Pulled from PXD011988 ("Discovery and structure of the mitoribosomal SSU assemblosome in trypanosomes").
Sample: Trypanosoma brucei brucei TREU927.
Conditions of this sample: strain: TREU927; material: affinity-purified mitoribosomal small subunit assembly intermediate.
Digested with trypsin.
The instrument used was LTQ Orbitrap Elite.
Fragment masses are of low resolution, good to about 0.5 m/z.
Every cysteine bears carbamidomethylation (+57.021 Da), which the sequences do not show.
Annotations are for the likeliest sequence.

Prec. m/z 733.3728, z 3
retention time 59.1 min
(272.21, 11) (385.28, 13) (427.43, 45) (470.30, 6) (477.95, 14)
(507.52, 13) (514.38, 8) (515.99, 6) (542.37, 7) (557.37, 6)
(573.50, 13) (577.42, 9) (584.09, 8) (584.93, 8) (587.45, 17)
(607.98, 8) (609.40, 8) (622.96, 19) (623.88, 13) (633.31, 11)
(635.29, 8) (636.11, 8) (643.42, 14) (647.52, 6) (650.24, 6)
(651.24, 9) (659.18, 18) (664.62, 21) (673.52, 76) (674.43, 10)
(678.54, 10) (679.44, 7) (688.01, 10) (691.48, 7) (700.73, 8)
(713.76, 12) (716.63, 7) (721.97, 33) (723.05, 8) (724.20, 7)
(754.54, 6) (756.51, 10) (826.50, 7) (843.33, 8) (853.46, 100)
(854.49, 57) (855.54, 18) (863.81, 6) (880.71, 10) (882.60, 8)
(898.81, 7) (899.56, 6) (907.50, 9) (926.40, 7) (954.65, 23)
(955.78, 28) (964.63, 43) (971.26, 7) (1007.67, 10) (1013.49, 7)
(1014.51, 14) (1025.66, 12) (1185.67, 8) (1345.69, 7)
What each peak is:
272.21 y(2)
385.28 y(3)
427.43 y(7)^2
477.95 y(8)^2
507.52 b(10)^2
514.38 y(4)
587.45 b(11)^2
622.96 b(12)^2
643.42 y(5)
659.18 y(11)^2
664.62 b(13)-18^2
673.52 b(13)^2
678.54 y(12)-18^2
721.97 b(14)^2
754.54 b(7)
756.51 y(6)
843.33 b(16)^2
853.46 y(7)
854.49 y(7) iso1
880.71 y(16)-18^2
882.60 b(9)
907.50 b(17)^2
954.65 y(8)
1007.67 y(9)-18
1013.49 b(10)
1014.51 y(18)^2
1025.66 y(9)
1185.67 y(10)
1345.69 b(13)
Peptide: LGLHSFVAGMCATPLEELPR
Match probability: 0.99
Molecular formula: C97H156N26O28S2
Explained intensity: 64%
Backbone bonds with an ion: 12 of 19
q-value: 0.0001
Protein: Uncharacterized protein (Tb09.160.3220, Q38F80)
Position in protein: 729-748
Species: Trypanosoma brucei
Residues whose order the peaks leave open: L1-G2, L3-V7, A8-G9, P19-R20